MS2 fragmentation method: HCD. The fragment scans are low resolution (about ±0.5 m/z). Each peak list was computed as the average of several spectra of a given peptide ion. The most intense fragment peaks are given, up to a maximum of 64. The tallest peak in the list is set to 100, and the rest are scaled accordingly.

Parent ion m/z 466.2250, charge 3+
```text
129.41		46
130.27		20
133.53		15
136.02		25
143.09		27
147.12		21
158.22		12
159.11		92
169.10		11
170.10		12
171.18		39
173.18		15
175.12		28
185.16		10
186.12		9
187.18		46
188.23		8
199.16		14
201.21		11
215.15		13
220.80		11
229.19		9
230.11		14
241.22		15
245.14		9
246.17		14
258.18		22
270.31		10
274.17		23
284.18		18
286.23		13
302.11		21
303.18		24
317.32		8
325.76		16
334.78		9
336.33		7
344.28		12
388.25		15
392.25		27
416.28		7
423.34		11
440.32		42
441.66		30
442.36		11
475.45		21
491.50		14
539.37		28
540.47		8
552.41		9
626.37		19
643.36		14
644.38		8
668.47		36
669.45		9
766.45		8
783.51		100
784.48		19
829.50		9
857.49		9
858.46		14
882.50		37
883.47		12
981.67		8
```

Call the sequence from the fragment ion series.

Given a precursor m/z of 466.2250 and a charge of 3+, the neutral mass equals 1395.653 Da.

y ladder, starting at 19.018 for water plus a proton, read from the C-terminus:
y1 175.12: +156.10 = R
y2 303.18: +128.06 = K/Q
y3 440.32: +137.14 = H
y4 539.37: +99.05 = V
y5 668.47: +129.10 = E
y6 783.51: +115.04 = D
y7 882.50: +98.99 = V
y8 981.67: +99.17 = V
From: last y ion; to: whole peptide (MH+); difference: 414.99 = a gap (residues unknown)

b series, reading in from the N-terminus, initial value a proton (1.007):
b? 230.11: +229.10 = a gap (could be D + N, or K/Q + T, in either order)
b? 416.28: +186.17 = W
b? 858.46: +442.18 = a gap (residues unknown)

The steps fix {229.10}WVVDEVH(K/Q)R, where a mass stands for residues that they leave open.

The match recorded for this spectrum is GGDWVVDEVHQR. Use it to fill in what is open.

229.10: GGD, 229.070 by calculation
Whole peptide: calculated 1395.653 Da, measured 1395.653.

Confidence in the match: 0.99
Ions assigned:
mz,ion
159.11,immonium W
175.12,y(1)
220.80,y(3)²⁺
230.11,b(3)
270.31,y(4)²⁺
286.23,y(2)-NH3
303.18,y(2)
334.78,y(5)²⁺
392.25,y(6)²⁺
416.28,b(4)
440.32,y(3)
441.66,y(7)²⁺
491.50,y(8)²⁺
539.37,y(4)
540.47,y(4)+i
668.47,y(5)
669.45,y(5)+i
766.45,y(6)-NH3
783.51,y(6)
784.48,y(6)+i
858.46,b(8)
882.50,y(7)
883.47,y(7)+i
981.67,y(8)